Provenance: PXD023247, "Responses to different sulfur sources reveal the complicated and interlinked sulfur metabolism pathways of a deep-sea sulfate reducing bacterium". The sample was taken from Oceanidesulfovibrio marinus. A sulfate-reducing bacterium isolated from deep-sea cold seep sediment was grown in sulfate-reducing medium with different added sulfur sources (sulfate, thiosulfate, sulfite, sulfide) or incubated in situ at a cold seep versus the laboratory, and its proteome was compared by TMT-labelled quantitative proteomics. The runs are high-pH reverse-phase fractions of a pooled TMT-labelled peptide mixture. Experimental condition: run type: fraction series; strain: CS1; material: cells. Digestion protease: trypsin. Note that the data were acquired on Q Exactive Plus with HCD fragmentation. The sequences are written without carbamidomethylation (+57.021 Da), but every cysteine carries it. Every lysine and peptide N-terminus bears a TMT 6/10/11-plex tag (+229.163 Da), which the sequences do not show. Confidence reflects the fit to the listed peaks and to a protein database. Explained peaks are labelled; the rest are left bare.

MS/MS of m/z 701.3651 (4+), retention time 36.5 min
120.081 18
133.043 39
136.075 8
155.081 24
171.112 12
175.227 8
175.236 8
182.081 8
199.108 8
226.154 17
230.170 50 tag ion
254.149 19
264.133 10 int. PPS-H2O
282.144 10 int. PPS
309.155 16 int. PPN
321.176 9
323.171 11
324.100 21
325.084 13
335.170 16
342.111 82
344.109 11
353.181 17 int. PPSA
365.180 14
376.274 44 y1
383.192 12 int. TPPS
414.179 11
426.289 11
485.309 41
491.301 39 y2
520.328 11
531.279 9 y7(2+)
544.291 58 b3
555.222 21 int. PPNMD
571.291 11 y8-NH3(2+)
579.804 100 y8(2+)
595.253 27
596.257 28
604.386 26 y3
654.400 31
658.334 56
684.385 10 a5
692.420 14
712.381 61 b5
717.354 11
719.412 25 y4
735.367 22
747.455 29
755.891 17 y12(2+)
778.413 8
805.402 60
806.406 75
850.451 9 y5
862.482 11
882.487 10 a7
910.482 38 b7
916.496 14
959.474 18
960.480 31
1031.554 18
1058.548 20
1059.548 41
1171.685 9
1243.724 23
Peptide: QADPAPTPPSTPPSAPPNMDLDK
Confidence: almost certain
Modified residues: only the fixed ones | Calculated monoisotopic mass: 2801.4311 Da | Precursor error: +0.1 ppm | Intensity explained: 38% | Cleavages seen: 11 of 22 | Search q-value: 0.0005 | Precursor neutral mass: 2801.431 Da | Residues whose order the peaks leave open: Q1-D3, P4-A5, P6-T7, P8-T11, P12-A15, P17-N18